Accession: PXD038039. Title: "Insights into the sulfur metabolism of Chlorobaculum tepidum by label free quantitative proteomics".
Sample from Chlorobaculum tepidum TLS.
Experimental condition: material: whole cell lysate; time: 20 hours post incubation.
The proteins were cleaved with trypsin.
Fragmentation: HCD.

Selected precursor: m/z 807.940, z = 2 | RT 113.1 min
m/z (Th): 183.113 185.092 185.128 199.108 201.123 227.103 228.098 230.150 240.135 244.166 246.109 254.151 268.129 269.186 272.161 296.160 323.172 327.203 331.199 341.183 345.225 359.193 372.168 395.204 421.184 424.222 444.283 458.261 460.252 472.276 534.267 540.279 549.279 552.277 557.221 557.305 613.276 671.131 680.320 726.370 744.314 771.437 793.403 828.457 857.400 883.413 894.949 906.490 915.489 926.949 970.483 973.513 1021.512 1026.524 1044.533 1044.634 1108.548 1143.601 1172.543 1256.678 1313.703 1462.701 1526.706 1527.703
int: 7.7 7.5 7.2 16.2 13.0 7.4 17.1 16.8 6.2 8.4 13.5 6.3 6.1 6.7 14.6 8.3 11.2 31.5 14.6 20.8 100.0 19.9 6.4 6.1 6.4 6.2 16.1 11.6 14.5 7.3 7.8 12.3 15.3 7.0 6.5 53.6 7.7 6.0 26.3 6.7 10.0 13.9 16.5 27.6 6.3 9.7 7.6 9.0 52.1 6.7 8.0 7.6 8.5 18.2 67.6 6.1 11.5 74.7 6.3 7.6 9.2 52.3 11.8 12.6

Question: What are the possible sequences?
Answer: LSTGIVESGTLPN(deam)GLR
Confidence: 98%

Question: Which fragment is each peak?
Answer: 345.225 is y3, 460.252 is y4, 557.305 is y5, 771.437 is y7, 828.457 is y8, 915.489 is y9, 1044.533 is y10, 1143.601 is y11, 1256.678 is y12, 1313.703 is y13, 201.123 is b2, 359.193 is b4, 472.276 is b5, 540.279 is y5-17, 1026.524 is y10-18, 183.113 is b2-18, 341.183 is b4-18, 331.199 is a4, 444.283 is a5, 228.098 is int(STG-18), 246.109 is int(STG), 254.151 is int(TGI-18), 272.161 is int(TGI)

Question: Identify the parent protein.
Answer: Peptidase, M16 family (CT1932, Q8KB59), residues 28 to 43.

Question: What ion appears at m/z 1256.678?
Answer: m/z 1256.678 = y12; the last 12 residues (IVESGTLPNGLR), charge 1+.

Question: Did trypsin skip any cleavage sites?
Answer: None.